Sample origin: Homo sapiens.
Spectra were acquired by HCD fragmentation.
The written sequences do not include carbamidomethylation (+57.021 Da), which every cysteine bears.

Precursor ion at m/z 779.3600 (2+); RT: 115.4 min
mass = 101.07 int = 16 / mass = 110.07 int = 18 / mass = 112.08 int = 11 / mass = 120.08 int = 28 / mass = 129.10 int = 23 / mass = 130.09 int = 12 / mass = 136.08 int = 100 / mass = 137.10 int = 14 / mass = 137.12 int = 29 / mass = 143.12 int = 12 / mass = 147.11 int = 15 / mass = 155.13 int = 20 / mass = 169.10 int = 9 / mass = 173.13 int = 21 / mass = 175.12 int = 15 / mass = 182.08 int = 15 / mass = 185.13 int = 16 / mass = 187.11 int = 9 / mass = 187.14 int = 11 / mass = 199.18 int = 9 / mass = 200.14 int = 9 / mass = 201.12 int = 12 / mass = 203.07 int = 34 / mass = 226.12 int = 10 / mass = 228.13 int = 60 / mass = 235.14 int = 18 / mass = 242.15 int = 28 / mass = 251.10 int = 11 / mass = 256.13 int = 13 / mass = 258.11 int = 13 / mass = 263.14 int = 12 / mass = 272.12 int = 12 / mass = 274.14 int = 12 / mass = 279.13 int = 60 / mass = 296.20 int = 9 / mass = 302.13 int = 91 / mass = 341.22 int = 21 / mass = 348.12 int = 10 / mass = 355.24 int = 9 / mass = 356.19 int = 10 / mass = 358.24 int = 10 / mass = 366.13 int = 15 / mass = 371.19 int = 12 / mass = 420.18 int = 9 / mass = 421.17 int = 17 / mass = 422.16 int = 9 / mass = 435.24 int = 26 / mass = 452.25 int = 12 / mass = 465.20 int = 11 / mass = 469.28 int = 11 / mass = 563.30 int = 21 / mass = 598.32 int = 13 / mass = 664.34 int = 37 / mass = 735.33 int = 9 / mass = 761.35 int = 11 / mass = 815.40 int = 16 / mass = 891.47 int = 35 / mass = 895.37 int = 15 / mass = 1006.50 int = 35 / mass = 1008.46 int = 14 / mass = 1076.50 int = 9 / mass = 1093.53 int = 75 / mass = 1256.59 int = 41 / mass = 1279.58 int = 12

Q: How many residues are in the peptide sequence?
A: Residues: 13.

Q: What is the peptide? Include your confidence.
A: SDVYSDLNTQRPY (near certain)

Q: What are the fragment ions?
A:
101.07 imm Q
136.08 imm Y
182.08 y1
200.14 internal LN-CO
203.07 b2
228.13 internal LN
235.14 internal VY-CO
251.10 internal YS
263.14 internal VY
274.14 a3
279.13 y2
302.13 b3
348.12 internal YSD-H2O
366.13 internal YSD
435.24 y3
465.20 b4
563.30 y4
664.34 y5
761.35 y6-NH3
891.47 y7
1006.50 y8
1076.50 y9-NH3
1093.53 y9
1256.59 y10
1279.58 b11

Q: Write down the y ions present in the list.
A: y1, y2, y3, y4, y5, y7, y8, y9 and y10.

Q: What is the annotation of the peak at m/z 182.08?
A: It is y1 at m/z 182.08: the last residue (Y), charge 1+.

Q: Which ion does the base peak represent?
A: The ion at m/z 136.08 is imm Y, corresponding to the immonium ion of tyrosine.